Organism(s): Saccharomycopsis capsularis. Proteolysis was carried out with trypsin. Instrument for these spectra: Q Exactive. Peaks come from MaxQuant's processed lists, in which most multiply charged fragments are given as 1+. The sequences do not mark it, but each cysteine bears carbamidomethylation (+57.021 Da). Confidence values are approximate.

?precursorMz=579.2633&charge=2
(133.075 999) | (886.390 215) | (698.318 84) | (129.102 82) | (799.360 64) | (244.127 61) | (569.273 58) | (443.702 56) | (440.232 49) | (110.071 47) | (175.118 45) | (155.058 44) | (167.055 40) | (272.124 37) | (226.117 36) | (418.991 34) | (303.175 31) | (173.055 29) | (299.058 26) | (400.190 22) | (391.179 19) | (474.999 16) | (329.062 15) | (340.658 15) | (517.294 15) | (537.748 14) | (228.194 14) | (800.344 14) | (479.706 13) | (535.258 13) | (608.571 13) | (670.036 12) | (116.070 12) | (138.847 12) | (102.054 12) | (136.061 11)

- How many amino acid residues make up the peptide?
  The peptide is 10 residues long.

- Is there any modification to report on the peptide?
  None to report.

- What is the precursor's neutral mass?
  Neutral mass: 1156.512 Da; formula: (m/z − 1.00728) × 2.

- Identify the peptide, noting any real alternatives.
  DGVSTEEHQR (high)

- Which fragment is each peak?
  y1 = 175.118, y2 = 303.175, y3 = 440.232, y4 = 569.273, y5 = 698.318, y6 = 799.360, y6(2+) = 400.190, y7 = 886.390, y7(2+) = 443.702, b2 = 173.055, b3 = 272.124, y5-H2O(2+) = 340.658, y6-H2O(2+) = 391.179, a3 = 244.127, imm(E) = 102.054, imm(H) = 110.071

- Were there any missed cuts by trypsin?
  It has none.

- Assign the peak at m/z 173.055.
  The peak at m/z 173.055 is assigned to b2, which represents the first 2 residues (DG), charge 1+.

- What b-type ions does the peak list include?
  b2 and b3.

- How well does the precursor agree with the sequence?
  The theoretical m/z is 579.2627, which gives an error of +1.0 ppm.